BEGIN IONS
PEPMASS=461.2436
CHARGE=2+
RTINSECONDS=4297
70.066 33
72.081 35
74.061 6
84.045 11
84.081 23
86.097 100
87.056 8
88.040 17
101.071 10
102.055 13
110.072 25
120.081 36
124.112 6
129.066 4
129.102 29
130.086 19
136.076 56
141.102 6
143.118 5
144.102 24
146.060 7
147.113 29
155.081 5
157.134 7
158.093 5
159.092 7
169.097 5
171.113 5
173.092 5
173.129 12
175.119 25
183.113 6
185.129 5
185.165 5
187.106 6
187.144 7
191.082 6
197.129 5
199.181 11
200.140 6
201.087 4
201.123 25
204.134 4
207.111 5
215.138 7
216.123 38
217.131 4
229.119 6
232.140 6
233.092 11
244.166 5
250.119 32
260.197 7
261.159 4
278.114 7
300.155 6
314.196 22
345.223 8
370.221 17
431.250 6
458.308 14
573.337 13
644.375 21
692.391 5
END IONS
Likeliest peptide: NYADIIGR
Reliability: firm
Alternative assignments: none in contention
Mods: none | Molecular formula: C40H64N12O13 | Monoisotopic mass: 920.4716 Da | Mass error: +1.2 ppm | Cleavages seen: 6 of 7 | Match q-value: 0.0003 | Source protein: T2SSF domain-containing protein (CELE_F07C3.9, Q19154) | Protein positions: 4-11 | Measured neutral mass: 920.473 Da
What each peak is: Imm-L/I (86.10); a1 (87.06); Imm-D (88.04); Imm-Y (136.08); y1-17 (158.09); y1 (175.12); y2 (232.14); a2 (250.12); b2 (278.11); ADI internal (300.16); y3 (345.22); y4 (458.31); y5 (573.34); y6 (644.38)

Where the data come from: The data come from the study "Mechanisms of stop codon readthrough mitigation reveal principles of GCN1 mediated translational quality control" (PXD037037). Organisms in this study: Caenorhabditis elegans and Homo sapiens. The proteins had been digested by trypsin. Spectra were recorded on Q Exactive HF using HCD fragmentation.